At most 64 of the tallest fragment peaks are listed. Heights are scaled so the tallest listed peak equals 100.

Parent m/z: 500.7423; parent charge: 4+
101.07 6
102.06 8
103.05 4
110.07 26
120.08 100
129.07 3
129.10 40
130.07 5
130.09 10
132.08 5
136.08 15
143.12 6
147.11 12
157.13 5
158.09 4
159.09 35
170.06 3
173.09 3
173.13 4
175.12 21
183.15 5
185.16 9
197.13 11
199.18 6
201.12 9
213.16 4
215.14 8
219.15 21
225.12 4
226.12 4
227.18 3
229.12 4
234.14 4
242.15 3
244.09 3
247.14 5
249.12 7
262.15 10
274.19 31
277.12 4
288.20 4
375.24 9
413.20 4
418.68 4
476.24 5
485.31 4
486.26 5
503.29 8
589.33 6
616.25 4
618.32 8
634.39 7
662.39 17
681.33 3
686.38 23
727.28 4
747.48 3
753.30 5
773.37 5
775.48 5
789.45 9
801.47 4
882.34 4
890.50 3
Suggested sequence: FVEPC(cam)RSDHWPLSDVR 90%
Modifications: carbamidomethylation on C5 | Precursor mass error: +1.5 ppm | Explained intensity: 51% | Bonds covered: 6 of 15 | Protein match: Acidic fibroblast growth factor intracellular-binding protein (FIBP, O43427) | Protein's organism: Homo sapiens
What each peak is: 120.08 (imm(F)), 159.09 (imm(W)), 274.19 (y2), 110.07 (imm(H)), 686.38 (y6), 175.12 (y1), 219.15 (a2), 201.12 (internal LS), 102.06 (imm(E)), 589.33 (y5), 247.14 (b2), 476.24 (y4), 753.30 (internal PC(cam)RSDH), 173.13 (internal LS-CO), 229.12 (internal VE), 413.20 (internal PLSD), 616.25 (internal PC(cam)RSD), 158.09 (y1-NH3)

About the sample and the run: Species: Homo sapiens. Sample conditions: material: peripheral blood mononuclear cells; treatment: untreated control; extract: cytoplasmic proteins; method: LC-MS/MS, Q Exactive. The enzyme used for digestion was trypsin. Fragmented by HCD.